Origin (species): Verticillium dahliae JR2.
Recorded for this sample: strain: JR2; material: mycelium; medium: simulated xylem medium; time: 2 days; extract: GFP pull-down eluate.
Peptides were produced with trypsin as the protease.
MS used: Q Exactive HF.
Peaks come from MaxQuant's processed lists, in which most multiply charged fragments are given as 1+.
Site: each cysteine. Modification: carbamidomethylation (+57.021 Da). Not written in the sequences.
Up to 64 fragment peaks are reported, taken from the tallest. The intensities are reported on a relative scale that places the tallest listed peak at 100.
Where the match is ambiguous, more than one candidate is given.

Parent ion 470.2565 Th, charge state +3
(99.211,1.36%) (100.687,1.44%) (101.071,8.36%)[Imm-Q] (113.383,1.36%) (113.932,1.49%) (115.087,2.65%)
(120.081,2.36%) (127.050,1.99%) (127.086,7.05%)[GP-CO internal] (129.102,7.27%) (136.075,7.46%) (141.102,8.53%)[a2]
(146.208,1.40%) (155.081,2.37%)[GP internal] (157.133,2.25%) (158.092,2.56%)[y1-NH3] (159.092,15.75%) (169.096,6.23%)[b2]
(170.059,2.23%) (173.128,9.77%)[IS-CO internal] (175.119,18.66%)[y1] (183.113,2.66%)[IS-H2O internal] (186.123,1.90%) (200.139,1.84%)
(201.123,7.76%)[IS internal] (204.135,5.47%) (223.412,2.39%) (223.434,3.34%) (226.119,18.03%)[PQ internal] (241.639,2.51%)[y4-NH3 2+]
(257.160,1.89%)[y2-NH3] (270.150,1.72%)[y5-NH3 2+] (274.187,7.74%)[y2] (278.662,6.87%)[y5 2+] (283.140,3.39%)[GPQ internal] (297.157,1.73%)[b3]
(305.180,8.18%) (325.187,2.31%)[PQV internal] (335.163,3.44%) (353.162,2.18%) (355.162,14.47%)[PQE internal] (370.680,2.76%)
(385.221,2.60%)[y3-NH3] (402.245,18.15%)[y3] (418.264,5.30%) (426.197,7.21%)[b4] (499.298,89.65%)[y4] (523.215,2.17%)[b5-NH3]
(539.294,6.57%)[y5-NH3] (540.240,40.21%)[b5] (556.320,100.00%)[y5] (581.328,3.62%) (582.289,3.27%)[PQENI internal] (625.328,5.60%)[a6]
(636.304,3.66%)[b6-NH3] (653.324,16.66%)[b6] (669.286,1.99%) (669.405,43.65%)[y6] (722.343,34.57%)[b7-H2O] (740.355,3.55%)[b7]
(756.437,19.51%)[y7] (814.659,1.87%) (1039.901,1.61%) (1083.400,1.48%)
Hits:
1. APQENISLGPQVR (confident)
Modifications: none
Formula: C60H101N19O20
Monoisotopic mass: 1407.7470 Da
Explained intensity: 85%
Cleavages seen: 11 of 12
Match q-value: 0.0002
Source protein: 40S ribosomal protein S14 (BJF96_g1594, A0A2J8EM92)
Species: Verticillium dahliae
Measured neutral mass: 1407.748 Da
Stretches of unproven order: A1-P2